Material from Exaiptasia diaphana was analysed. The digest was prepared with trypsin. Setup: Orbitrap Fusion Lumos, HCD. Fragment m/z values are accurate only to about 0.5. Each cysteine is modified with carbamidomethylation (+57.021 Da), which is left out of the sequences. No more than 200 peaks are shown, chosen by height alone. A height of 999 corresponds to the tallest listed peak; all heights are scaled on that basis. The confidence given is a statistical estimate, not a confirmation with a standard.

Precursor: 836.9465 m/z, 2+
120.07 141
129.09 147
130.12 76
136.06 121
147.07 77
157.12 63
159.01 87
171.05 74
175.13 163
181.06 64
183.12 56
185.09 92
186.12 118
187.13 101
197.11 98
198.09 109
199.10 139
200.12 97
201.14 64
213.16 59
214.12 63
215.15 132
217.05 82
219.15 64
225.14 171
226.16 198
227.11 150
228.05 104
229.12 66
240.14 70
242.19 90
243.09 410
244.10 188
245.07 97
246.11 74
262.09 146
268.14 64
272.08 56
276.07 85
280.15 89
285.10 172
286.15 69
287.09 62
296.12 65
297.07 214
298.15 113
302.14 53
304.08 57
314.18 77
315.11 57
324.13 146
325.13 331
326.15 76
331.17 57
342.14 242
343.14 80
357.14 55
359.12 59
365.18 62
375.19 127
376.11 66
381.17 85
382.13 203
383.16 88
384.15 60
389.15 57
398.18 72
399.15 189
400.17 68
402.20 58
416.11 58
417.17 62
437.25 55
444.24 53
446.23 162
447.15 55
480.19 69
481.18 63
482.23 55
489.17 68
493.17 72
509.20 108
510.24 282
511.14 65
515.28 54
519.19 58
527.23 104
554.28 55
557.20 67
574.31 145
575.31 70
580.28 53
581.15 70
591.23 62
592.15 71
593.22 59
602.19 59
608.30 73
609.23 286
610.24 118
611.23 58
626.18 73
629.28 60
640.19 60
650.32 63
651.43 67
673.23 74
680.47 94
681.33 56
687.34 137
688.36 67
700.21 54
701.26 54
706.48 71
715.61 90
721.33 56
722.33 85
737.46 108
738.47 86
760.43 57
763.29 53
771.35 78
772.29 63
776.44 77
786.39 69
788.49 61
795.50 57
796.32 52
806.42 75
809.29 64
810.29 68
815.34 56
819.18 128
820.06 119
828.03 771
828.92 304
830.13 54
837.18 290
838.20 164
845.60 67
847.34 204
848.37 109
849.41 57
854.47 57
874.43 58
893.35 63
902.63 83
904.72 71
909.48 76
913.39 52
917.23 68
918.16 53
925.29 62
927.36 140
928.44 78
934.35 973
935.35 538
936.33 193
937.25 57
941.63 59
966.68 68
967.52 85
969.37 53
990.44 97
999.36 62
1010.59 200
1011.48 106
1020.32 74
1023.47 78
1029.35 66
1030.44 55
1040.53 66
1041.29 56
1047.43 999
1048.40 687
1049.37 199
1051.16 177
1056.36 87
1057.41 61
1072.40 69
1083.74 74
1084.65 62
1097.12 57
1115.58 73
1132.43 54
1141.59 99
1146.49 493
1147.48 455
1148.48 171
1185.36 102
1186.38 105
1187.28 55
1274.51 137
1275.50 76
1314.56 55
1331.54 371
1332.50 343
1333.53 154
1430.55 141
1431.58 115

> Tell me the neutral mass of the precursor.
The value is 1671.878 Da, the product of (m/z − 1.00728) and 2.

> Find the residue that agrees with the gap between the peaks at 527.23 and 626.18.
They sit 98.95 apart, and that matches valine (V) (residue mass 99.07).

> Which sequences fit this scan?
QNVGQVISCLQALSR (confidence 99%)

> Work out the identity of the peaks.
[(175.13, "y1"), (243.09, "b2"), (262.09, "y2"), (314.18, "a3"), (324.13, "b3-H2O"), (325.13, "b3-NH3"), (342.14, "b3"), (357.14, "y3-H2O"), (375.19, "y3"), (381.17, "b4-H2O"), (382.13, "b4-NH3"), (399.15, "b4"), (400.17, "b4 13C"), (446.23, "y4"), (447.15, "y4 13C"), (509.20, "b5-H2O"), (527.23, "b5"), (557.20, "y5-NH3"), (574.31, "y5"), (575.31, "y5 13C"), (608.30, "b6-H2O"), (609.23, "b6-NH3"), (610.24, "b6-NH3 13C"), (626.18, "b6"), (687.34, "y6"), (688.36, "y6 13C"), (721.33, "b7-H2O"), (722.33, "b7-NH3"), (809.29, "b8-NH3"), (828.03, "precursor-H2O(2+)"), (847.34, "y7"), (848.37, "y7 13C"), (934.35, "y8"), (935.35, "y8 13C"), (969.37, "b9-NH3"), (1047.43, "y9"), (1048.40, "y9 13C"), (1146.49, "y10"), (1274.51, "y11"), (1275.50, "y11 13C"), (1314.56, "y12-NH3"), (1331.54, "y12"), (1332.50, "y12 13C"), (1430.55, "y13"), (1431.58, "y13 13C")]

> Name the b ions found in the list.
b2, b3, b4, b5 and b6.

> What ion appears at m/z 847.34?
The ion y7 accounts for m/z 847.34: the last 7 residues (CLQALSR), charge 1+.